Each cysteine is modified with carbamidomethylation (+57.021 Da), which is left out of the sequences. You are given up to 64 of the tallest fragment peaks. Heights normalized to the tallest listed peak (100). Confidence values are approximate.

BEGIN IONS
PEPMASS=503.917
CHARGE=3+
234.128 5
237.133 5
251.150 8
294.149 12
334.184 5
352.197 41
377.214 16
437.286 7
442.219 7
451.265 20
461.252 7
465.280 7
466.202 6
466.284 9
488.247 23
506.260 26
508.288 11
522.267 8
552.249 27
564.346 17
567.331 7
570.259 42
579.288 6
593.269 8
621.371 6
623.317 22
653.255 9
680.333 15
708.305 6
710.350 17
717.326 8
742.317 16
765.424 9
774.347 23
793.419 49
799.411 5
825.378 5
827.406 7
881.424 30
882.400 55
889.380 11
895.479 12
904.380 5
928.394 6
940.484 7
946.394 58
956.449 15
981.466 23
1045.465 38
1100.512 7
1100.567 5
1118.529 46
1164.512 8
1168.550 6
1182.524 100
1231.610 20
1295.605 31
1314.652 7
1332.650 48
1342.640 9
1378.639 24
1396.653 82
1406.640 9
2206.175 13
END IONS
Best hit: LTLHVGDGFEFM(ox)K (0.99)
Chemical formula: C69H104N16O20S
Explained intensity: 75%
Cleavages seen: 10 of 12
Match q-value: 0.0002
Source protein: Spermidine synthase (Srm, Q64674)
Taxon: Mus musculus
Matched peaks: y10 at 1182.524; y12 at 1396.653; y8 at 946.394; y8-CH4SO at 882.400; b8 at 793.419; y12-CH4SO at 1332.650; y10-CH4SO at 1118.529; y4 at 570.259; int. TLH at 352.197; y9 at 1045.465; y11 at 1295.605; y4-H2O at 552.249; y4-CH4SO at 506.260; y12-H2O at 1378.639; y9-CH4SO at 981.466; y6 at 774.347; y11-CH4SO at 1231.610; int. TLHV at 451.265; b5 at 564.346; y6-CH4SO at 710.350; y3-CH4SO at 377.214; y2 at 294.149; y7 at 889.380; a8 at 765.424; y5 at 717.326; int. LH at 251.150; y10-H2O at 1164.512; b9 at 940.484; a4 at 437.286; b4 at 465.280; b6 at 621.371; y8-H2O at 928.394; int. HV at 237.133; y7-CH4SO at 825.378

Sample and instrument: The sample analysed here came from Mus musculus. Experimental condition: treatment: proximity-dependent biotinylation of Lima1 interactors; extract: anti-biotin antibody enrichment of biotinylated peptides. Proteolysis: trypsin. Acquisition was done on timsTOF Pro. Fragment peaks have been charge-reduced to 1+ wherever their charge could be determined.